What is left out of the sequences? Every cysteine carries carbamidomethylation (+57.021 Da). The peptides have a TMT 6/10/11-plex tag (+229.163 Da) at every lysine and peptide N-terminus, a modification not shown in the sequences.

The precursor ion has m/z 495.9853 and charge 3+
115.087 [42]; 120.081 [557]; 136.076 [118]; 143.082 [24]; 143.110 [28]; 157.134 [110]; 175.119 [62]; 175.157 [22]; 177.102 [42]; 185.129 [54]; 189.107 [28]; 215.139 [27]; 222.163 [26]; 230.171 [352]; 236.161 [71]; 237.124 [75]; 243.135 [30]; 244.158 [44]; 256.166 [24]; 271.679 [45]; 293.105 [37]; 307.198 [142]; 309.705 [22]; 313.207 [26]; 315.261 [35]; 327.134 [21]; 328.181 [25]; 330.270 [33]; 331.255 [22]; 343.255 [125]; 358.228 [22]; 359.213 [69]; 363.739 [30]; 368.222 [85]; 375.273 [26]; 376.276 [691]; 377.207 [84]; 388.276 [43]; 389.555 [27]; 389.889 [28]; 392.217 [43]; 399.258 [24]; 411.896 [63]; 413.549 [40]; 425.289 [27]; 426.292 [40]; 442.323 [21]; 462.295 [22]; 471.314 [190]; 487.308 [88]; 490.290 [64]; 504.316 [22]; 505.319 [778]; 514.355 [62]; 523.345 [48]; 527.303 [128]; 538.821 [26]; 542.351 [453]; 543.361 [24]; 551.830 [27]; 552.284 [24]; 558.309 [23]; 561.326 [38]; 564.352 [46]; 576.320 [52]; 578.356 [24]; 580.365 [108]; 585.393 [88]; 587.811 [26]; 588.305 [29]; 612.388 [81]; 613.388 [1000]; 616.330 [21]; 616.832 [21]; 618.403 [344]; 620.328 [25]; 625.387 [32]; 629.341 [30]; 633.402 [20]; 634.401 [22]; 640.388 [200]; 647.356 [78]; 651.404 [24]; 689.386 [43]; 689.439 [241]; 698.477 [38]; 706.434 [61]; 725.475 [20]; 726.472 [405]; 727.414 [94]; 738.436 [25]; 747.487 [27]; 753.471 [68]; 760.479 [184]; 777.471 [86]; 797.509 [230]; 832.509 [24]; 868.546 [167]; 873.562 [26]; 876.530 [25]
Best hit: LQAAIAALEK
Probability correct: 0.99
Modified residues: only the fixed ones | Formula: C62[13C]8H122N14[15N]2O18 | Mass error: +0.6 ppm | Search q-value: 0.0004 | Neutral mass: 1484.934 Da | Order taken from the database: none
Ion assignments: [(115.087, "AA-28 internal"), (143.082, "AA internal"), (157.134, "AI-28 internal"), (185.129, "AI internal"), (215.139, "LE-28 internal"), (230.171, "whole tag"), (243.135, "LE internal"), (244.158, "y2-18(2+)"), (256.166, "AAI internal"), (309.705, "y3(2+)"), (315.261, "a1"), (343.255, "b1"), (376.276, "y1"), (471.314, "b2"), (487.308, "y2-18"), (505.319, "y2"), (514.355, "a3"), (542.351, "b3"), (543.361, "b3 M+1"), (585.393, "a4"), (613.388, "b4"), (618.403, "y3"), (689.439, "y4"), (698.477, "a5"), (726.472, "b5"), (760.479, "y5"), (797.509, "b6"), (868.546, "b7"), (873.562, "y6")]

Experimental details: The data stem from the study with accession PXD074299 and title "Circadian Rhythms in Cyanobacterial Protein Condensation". The sample was obtained from Synechococcus elongatus PCC 7942 = FACHB-805. The sample: strain: PCC 7942; time: dusk; extract: insoluble pellet fraction. The digesting enzyme was trypsin. Instrument = Orbitrap Fusion Lumos; fragmentation = HCD.